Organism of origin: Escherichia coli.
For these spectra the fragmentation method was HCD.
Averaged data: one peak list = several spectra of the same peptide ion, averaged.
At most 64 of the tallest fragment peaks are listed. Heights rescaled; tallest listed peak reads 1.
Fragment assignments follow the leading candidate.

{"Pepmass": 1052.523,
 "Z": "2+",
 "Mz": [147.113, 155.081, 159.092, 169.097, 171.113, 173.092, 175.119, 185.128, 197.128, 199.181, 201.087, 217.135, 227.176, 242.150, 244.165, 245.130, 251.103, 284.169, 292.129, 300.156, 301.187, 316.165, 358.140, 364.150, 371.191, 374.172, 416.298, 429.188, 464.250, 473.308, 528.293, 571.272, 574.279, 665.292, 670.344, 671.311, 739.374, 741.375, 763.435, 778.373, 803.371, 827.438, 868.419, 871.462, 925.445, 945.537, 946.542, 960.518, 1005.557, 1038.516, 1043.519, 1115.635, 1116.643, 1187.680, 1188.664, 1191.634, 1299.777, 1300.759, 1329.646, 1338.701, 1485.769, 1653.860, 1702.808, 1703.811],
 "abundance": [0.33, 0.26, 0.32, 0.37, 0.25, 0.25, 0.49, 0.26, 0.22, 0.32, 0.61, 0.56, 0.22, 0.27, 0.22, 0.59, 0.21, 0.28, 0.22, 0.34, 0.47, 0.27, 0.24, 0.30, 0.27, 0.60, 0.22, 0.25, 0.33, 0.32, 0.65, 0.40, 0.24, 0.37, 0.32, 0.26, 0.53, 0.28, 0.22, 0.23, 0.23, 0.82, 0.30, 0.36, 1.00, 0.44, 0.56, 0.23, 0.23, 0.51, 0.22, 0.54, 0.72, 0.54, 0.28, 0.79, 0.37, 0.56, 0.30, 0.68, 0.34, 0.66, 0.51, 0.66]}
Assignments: y1 147.113; y3 416.298; y10 1191.634; y11 1338.701; y12 1485.769; y14 1653.860; y14++ 827.438; b2 201.087; b3 364.150; a2 173.092; parent-H2O++ 1043.519; internal-PAF 316.165
Top hit: AEYSPAFFGEELFAELRK
Confidence: high
Modifications: none | Monoisotopic mass: 2103.0313 Da | Intensity explained: 22% | Bonds covered: 8 of 17 | Species: Escherichia coli